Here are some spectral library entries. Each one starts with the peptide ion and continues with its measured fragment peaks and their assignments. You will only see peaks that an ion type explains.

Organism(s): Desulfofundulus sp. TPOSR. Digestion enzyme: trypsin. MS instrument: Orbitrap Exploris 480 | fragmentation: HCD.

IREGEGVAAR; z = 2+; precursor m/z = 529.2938
```text
m/z:112.087 ab:8 label:immonium R-NH3
m/z:158.093 ab:21 label:y1-NH3
m/z:175.121 ab:66 label:y1
m/z:229.131 ab:19 label:y2-NH3
m/z:246.158 ab:12 label:y2
m/z:253.167 ab:44 label:b2-NH3
m/z:270.192 ab:14 label:b2
m/z:300.168 ab:11 label:y3-NH3
m/z:317.194 ab:10 label:y3
m/z:399.238 ab:8 label:b3
m/z:464.237 ab:18 label:y9-NH3++
m/z:472.752 ab:22 label:y9++
m/z:473.289 ab:38 label:y5
m/z:520.288 ab:24 label:prec-H2O++
m/z:520.784 ab:54 label:prec-NH3++
m/z:585.303 ab:24 label:b5
m/z:642.321 ab:14 label:b6
m/z:659.350 ab:43 label:y7
m/z:713.402 ab:16 label:a7
m/z:741.392 ab:36 label:b7
m/z:770.389 ab:11 label:y8-H2O
m/z:771.380 ab:10 label:y8-NH3
m/z:784.432 ab:13 label:a8
m/z:788.394 ab:100 label:y8
m/z:812.429 ab:45 label:b8
m/z:855.475 ab:32 label:a9
m/z:883.472 ab:39 label:b9
m/z:927.464 ab:31 label:y9-NH3
```
How sure: 0.99

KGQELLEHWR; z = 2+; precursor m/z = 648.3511
```text
m/z:110.072 ab:18 label:immonium H
m/z:175.120 ab:29 label:y1
m/z:361.200 ab:18 label:y2
m/z:498.267 ab:100 label:y3
m/z:546.788 ab:14 label:y8-H2O++
m/z:547.278 ab:23 label:y8-NH3++
m/z:555.791 ab:15 label:y8++
m/z:556.293 ab:18 label:y8++ 13C
m/z:584.305 ab:29 label:y9++
m/z:627.301 ab:37 label:y4
m/z:639.347 ab:26 label:prec-H2O++
m/z:639.836 ab:71 label:prec-NH3++
m/z:740.389 ab:43 label:y5
m/z:853.473 ab:51 label:y6
m/z:982.517 ab:40 label:y7
m/z:1110.570 ab:25 label:y8
m/z:1167.597 ab:84 label:y9
```
How sure: 0.99

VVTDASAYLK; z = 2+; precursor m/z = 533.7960
```text
m/z:129.103 ab:76 label:y1-H2O
m/z:130.087 ab:23 label:y1-NH3
m/z:136.077 ab:20 label:immonium Y
m/z:147.114 ab:34 label:y1
m/z:171.150 ab:90 label:a2
m/z:199.146 ab:29 label:b2
m/z:260.199 ab:15 label:y2
m/z:652.371 ab:24 label:y6
m/z:767.404 ab:19 label:y7
m/z:868.446 ab:100 label:y8
```
How sure: 0.99

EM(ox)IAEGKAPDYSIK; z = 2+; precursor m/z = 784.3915
```text
m/z:129.103 ab:18 label:y1-H2O
m/z:130.087 ab:11 label:y1-NH3
m/z:147.114 ab:27 label:y1
m/z:213.089 ab:14 label:b2-CH4SO
m/z:259.076 ab:32 label:b2-H2O
m/z:260.199 ab:13 label:y2
m/z:277.087 ab:60 label:b2
m/z:326.173 ab:8 label:b3-CH4SO
m/z:347.231 ab:14 label:y3
m/z:372.162 ab:32 label:b3-H2O
m/z:390.171 ab:23 label:b3
m/z:443.198 ab:17 label:b4-H2O
m/z:461.204 ab:14 label:b4
m/z:510.296 ab:35 label:y4
m/z:589.811 ab:14 label:y11++
m/z:646.356 ab:20 label:y12++
m/z:719.863 ab:8 label:y13++
m/z:722.376 ab:56 label:y6
m/z:752.394 ab:100 label:prec-CH4SO++
m/z:775.386 ab:65 label:prec-H2O++
m/z:793.413 ab:48 label:y7
m/z:828.388 ab:9 label:b8-H2O
m/z:846.402 ab:9 label:b8
m/z:921.506 ab:13 label:y8
m/z:978.531 ab:66 label:y9
m/z:994.487 ab:8 label:b10-CH4SO
m/z:1058.474 ab:9 label:b10
m/z:1107.577 ab:50 label:y10
m/z:1178.613 ab:54 label:y11
m/z:1291.703 ab:26 label:y12
```
How sure: 0.99